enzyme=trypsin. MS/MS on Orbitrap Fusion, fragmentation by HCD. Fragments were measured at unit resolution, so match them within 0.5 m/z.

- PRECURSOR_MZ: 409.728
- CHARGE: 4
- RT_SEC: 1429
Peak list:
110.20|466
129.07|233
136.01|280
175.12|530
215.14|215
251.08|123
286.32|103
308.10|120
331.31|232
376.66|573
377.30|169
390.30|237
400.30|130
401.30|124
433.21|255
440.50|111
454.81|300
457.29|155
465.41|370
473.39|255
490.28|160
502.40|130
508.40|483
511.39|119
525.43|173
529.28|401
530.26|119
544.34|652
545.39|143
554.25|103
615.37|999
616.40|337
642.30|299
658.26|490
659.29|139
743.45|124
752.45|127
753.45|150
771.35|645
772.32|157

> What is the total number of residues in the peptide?
Its length is 15 residues.

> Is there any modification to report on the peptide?
Nope.

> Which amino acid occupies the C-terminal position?
Arginine, symbol R.

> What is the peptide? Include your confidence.
LEGRADEIHAAGLKR, 0.99

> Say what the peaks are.
immonium H: 110.20
y1: 175.12
a2: 215.14
y7 2+: 376.66
y8 2+: 433.21
y13 3+: 465.41
y4: 473.39
b9-H2O 2+ or y14-H2O 3+: 502.40
y14 3+: 508.40
b9 2+: 511.39
y5: 544.34
y5 13C: 545.39
y6: 615.37
y6 13C: 616.40
b6: 642.30
y7: 752.45
b7: 771.35
b7 13C: 772.32

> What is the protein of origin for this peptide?
Nuclease PIN (SB4_16425, A0A147ILN3, Sphingomonas sanguinis), residues 155 to 169 (shared; other genes: 3).